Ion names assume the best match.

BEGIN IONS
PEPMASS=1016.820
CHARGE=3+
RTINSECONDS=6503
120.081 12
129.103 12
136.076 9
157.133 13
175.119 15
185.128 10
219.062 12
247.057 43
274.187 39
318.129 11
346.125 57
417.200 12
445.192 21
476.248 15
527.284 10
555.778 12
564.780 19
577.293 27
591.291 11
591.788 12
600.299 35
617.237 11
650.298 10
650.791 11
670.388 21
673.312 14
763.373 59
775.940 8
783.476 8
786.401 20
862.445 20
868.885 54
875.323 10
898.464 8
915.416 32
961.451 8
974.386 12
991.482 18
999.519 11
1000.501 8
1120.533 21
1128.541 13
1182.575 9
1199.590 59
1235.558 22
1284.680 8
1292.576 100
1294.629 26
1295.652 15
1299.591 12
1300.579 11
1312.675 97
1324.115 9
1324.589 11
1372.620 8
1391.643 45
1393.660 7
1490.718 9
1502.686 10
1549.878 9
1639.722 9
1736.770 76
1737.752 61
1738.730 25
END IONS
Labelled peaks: 175.119 y1 +R, 274.187 y2 +V, 476.248 y4 +SD, 577.293 y5 +T, 763.373 y6 +W, 862.445 y7 +V, 991.482 y8 +E, 1120.533 y9 +E, 1235.558 y10 +D, 1292.576 y11 +G, 1391.643 y12 +V, 1490.718 y13 +V, 1639.722 y14 +C[Methylthio], 1736.770 y15 +P, 868.885 y15(2+), 185.128 b2 +AL, 527.284 b5 +NDL, 898.464 b8 +KDQ, 999.519 b9 +T, 564.780 b10(2+) +E, 1199.590 b11 +A, 600.299 b11(2+), 1312.675 b12 +I, 555.778 b10-18(2+), 1182.575 b11-17, 591.291 b11-18(2+), 591.788 b11-17(2+), 1295.652 b12-17, 157.133 a2, 1284.680 a12, 219.062 int(PC[Methylthio]-28), 247.057 int(PC[Methylthio]), 346.125 int(PC[Methylthio]V), 445.192 int(PC[Methylthio]VV)
Likeliest peptide: ALNDLKDQTEAIPC[Methylthio]VVGDEEVWTSDVR
Certainty: 99%
PTMs: methylthio (MMTS) blocking on C14 | Calculated monoisotopic mass: 3047.4216 Da | Matched intensity: 70% | Bonds covered: 20 of 26

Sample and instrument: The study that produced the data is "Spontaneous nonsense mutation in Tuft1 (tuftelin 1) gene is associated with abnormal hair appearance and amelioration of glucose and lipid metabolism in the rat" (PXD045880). Derived from Rattus norvegicus. Conditions of this sample: strain: BXH6 recombinant inbred; material: liver; genotype: Tuft1 nonsense mutant. Protease: trypsin. Precursors were fragmented using HCD; instrument: Orbitrap Exploris 480.